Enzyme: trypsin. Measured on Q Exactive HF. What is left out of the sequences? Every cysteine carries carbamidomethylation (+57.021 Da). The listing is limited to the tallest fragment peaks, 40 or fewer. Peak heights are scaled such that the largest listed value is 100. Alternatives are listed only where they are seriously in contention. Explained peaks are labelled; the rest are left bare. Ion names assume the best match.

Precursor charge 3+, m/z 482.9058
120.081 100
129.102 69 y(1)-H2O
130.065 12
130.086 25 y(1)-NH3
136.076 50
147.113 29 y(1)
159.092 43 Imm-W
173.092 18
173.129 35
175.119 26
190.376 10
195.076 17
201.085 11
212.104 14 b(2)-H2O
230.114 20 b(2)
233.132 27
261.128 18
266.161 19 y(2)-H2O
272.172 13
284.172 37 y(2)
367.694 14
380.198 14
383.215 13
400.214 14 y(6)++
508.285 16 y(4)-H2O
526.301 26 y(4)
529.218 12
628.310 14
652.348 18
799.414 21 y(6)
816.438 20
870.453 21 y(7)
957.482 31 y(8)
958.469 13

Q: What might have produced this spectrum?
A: TQM(ox)LSASWELHK
Reliability: 99%
Not ruled out: -

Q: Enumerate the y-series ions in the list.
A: y1, y2, y4, y6, y7 and y8.